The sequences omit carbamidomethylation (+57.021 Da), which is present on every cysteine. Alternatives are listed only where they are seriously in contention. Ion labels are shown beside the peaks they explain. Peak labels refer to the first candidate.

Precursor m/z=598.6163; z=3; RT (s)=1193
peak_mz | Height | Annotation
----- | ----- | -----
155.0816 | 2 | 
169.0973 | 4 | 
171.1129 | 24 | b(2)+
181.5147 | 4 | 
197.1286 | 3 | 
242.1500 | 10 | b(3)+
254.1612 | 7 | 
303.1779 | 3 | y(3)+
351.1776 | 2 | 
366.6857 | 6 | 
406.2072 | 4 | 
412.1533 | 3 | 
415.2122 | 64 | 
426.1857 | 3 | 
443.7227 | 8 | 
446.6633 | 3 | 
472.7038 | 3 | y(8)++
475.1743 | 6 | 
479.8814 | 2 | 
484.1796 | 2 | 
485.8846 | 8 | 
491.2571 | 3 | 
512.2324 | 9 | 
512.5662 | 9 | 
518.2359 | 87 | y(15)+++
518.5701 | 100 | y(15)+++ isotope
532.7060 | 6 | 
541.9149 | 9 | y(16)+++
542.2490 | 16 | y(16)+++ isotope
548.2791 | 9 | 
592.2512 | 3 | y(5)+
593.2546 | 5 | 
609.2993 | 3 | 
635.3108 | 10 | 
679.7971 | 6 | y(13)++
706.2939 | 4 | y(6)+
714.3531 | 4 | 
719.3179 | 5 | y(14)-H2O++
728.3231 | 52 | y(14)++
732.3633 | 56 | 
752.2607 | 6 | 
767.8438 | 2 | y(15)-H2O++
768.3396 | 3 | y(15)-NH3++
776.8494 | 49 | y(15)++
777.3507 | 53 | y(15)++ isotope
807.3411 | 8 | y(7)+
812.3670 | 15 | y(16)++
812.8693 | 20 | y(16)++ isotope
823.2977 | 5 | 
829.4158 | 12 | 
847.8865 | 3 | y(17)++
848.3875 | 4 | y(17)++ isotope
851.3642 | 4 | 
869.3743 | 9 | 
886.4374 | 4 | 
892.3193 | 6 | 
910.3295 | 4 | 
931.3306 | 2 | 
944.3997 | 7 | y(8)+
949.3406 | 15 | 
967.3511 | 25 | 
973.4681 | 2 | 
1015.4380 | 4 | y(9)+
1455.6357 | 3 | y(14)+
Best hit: VAAPPGANTAHTNCEGAR
Estimated probability: 99%
Modifications: only the fixed ones; Chemical formula: C72H116N26O26S; Precursor error: -0.2 ppm; From protein: Uncharacterized protein (CHLRE_16g665850v5, A0A2K3CTU9); Organism: Chlamydomonas reinhardtii; Precursor neutral mass: 1792.827 Da; Stretches of unproven order: G6-T9, C14-E15, G16-R18

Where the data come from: This one is from Chlamydomonas reinhardtii. The sample: strain: CC-4422 (dhc1b-3, mt+); genotype: dhc1b-3 temperature-sensitive dynein-2 heavy chain mutant; material: cilia; treatment: 34 °C for 10 hours, in situ DSSO cross-linking; medium: Tris-acetate-phosphate (TAP); extract: DSSO cross-linked peptides, size exclusion chromatography fraction; fraction: SEC B12. The proteins underwent trypsin digestion. Mass spectrometer used: Orbitrap Eclipse.